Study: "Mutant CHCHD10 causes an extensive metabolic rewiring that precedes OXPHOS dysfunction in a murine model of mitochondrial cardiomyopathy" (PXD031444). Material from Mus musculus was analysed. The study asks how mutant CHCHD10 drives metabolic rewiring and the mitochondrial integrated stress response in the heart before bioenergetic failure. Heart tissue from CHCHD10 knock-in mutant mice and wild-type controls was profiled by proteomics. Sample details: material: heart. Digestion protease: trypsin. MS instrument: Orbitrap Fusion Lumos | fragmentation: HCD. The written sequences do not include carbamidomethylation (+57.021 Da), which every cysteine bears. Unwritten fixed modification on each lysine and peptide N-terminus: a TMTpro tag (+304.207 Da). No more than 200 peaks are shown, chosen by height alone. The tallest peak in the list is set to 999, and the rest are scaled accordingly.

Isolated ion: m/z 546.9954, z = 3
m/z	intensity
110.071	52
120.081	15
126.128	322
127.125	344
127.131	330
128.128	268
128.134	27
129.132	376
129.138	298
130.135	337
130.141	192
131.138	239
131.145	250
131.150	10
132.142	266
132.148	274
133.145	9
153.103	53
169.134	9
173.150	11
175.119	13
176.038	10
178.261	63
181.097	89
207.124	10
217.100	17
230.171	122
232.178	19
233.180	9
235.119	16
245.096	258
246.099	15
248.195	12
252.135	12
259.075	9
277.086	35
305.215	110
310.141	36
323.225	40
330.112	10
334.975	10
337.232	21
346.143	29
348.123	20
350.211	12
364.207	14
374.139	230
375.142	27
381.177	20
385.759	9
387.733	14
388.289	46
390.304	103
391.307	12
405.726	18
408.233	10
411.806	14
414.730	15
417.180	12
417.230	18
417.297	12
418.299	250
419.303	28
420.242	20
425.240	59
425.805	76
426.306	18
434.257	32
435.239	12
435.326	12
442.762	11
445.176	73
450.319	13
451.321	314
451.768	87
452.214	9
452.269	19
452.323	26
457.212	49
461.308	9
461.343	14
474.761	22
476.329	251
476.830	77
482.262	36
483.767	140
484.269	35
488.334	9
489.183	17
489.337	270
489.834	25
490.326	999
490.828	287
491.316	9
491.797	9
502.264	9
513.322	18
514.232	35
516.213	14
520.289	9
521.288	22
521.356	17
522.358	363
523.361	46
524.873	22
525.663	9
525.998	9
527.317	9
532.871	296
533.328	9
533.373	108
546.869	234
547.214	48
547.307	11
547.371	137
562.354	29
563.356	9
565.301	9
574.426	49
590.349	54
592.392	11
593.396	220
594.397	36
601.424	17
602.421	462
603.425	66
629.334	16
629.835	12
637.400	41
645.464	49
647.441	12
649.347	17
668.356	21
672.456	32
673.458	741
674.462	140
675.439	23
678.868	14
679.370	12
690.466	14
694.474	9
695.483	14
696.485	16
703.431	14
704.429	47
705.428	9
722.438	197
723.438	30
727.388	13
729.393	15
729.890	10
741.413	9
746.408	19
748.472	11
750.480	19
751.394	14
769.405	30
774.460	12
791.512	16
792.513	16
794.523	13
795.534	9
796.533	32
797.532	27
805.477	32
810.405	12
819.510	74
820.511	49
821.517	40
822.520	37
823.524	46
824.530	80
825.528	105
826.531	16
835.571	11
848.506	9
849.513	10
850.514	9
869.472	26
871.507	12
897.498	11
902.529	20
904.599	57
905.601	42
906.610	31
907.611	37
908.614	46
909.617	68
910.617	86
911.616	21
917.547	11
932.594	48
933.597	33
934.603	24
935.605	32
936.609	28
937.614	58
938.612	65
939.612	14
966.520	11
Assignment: IALAPM(+15.99)EAAK
Certainty: 0.98
Mods: oxidation on M6 | Matched intensity: 56% | Bonds covered: 9 of 9 | From protein: Solute carrier family 25 member 3 (Slc25a3, Q8VEM8) | Position in protein: 173-182 | Peptide ends: one end was not made by the enzyme
Fragment ions: 126.128 reporter | 127.125 reporter | 127.131 reporter | 128.128 reporter | 128.134 reporter | 129.132 reporter | 129.138 reporter | 130.135 reporter | 130.141 reporter | 131.138 reporter | 131.145 reporter | 131.150 reporter | 132.142 reporter | 132.148 reporter | 133.145 reporter | 305.215 cleaved tag | 330.112 int. M(+15.99)EA-H2O | 348.123 int. M(+15.99)EA | 374.139 int. PM(+15.99)E | 375.142 int. PM(+15.99)E 13C | 390.304 a1 | 391.307 a1 13C | 418.299 b1 | 419.303 b1 13C | 435.239 y5(2+) | 445.176 int. APM(+15.99)E | 451.321 y1 | 451.768 y6-CH4SO(2+) | 452.269 y6-CH4SO(2+) 13C | 461.343 a2 | 474.761 y6-H2O(2+) | 483.767 y6(2+) | 484.269 y6(2+) 13C | 489.337 b2 | 516.213 int. PM(+15.99)EAA | 522.358 y2 | 523.361 y2 13C | 525.663 precursor-CH4SO(3+) | 525.998 precursor-CH4SO(3+) 13C | 574.426 a3 | 593.396 y3 | 594.397 y3 13C | 602.421 b3 | 603.425 b3 13C | 645.464 a4 | 673.458 b4 | 674.462 b4 13C | 704.429 y4-H2O | 705.428 y4-H2O 13C | 722.438 y4 | 723.438 y4 13C | 805.477 y5-CH4SO | 869.472 y5 | 902.529 y6-CH4SO | 917.547 b6 | 966.520 y6